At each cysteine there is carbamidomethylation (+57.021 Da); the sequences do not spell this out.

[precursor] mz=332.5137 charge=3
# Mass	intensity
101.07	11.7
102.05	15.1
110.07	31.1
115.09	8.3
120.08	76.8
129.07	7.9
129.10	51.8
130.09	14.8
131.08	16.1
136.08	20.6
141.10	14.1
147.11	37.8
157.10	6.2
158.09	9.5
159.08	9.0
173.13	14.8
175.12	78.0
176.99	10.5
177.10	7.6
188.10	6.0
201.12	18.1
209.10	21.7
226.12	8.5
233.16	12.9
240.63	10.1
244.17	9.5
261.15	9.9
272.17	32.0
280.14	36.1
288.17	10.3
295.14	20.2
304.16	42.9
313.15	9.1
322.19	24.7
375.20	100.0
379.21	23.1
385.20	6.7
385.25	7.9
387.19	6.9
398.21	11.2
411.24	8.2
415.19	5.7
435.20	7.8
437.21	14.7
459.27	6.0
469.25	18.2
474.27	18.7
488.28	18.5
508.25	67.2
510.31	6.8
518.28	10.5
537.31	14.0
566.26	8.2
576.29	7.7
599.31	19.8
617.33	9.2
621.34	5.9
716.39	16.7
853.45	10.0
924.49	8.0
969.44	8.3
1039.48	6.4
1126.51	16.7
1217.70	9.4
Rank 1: AAHVELAER
Est. probability: 99%
Precursor error: -0.3 ppm
Share of listed intensity explained: 45%
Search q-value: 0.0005
Neutral mass: 994.519 Da
Fragment ions:
  102.05 immonium E
  110.07 immonium H
  115.09 a2
  158.09 y1-NH3
  175.12 y1
  188.10 y3++
  209.10 int. AH
  280.14 b3
  304.16 y2
  375.20 y3
  379.21 b4
  437.21 int. AHVE
  488.28 y4
  508.25 b5
  599.31 y5-H2O
  617.33 y5
  621.34 b6
  716.39 y6
  853.45 y7
  924.49 y8

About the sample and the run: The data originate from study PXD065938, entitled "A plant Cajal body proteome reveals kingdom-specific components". Species of origin: Nicotiana benthamiana. The sample: material: leaf nuclear fractions and isolated Cajal bodies; extract: fluorescence-activated sorted nuclei and particles, crosslink reversed; method: label-free, Orbitrap Exploris 480, top20 HCD; pooled peak list. Cleavage enzyme: trypsin. The software merged each recognised isotope cluster into one peak at charge 1.